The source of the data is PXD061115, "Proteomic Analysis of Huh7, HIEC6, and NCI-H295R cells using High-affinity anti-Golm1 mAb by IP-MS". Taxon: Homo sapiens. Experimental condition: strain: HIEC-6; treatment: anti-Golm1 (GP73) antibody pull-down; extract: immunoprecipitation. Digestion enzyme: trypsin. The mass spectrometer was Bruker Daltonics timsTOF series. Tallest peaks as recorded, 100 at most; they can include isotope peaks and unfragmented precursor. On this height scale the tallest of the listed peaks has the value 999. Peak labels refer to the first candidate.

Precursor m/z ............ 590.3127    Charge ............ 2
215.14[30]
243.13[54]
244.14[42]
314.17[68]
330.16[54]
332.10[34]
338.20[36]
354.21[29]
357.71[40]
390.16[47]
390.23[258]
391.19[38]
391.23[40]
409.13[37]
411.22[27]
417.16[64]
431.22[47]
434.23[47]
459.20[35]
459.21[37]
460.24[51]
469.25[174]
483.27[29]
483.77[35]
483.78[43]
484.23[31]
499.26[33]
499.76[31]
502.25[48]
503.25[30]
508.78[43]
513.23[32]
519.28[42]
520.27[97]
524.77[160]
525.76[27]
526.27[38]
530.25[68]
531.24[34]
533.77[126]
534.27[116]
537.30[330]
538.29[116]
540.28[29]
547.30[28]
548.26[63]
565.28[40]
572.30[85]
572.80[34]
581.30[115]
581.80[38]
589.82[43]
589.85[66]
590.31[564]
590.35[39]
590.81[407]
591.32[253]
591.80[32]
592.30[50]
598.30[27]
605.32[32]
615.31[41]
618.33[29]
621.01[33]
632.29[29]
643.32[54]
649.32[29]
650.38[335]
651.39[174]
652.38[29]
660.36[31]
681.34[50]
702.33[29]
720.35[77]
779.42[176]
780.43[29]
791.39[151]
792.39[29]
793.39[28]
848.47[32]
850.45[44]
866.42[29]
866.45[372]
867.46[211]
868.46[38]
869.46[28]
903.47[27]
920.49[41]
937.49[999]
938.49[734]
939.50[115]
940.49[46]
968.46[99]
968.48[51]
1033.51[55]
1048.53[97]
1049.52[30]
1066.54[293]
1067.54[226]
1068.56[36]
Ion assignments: 390.23 = y3, 537.30 = y4, 650.38 = y5, 779.42 = y6, 866.45 = y7, 937.49 = y8, 469.25 = y8²⁺, 1066.54 = y9, 533.77 = y9²⁺, 243.13 = b2, 314.17 = b3, 530.25 = b5, 643.32 = b6, 1033.51 = b9, 519.28 = y4-H2O, 520.27 = y4-NH3, 460.24 = y8-H2O²⁺, 1048.53 = y9-H2O, 524.77 = y9-H2O²⁺, 215.14 = a2, 502.25 = a5, 581.30 = p-H2O²⁺, 590.31 = p²⁺, 330.16 = internal SEL, 391.19 = internal FKD, 417.16 = internal EASE, 503.25 = a5 M+1, 534.27 = y9²⁺ M+1, 581.80 = p-H2O²⁺ M+1, 590.81 = p²⁺ M+1, 591.32 = p²⁺ M+2, 651.39 = y5 M+1, 780.43 = y6 M+1, 867.46 = y7 M+1, 868.46 = y7 M+2, 869.46 = y7 M+3, 938.49 = y8 M+1, 939.50 = y8 M+2, 1049.52 = y9-H2O M+1, 1067.54 = y9 M+1
Proposed peptides: {"LEASELFKDK": 0.99}
Mods: none; Monoisotopic mass: 1178.6183 Da; Matched intensity: 74%; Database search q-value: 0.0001; Protein: Unconventional myosin-Ib (MYO1B, O43795); Position in protein: 942-951; Species: Homo sapiens; Measured neutral mass: 1178.611 Da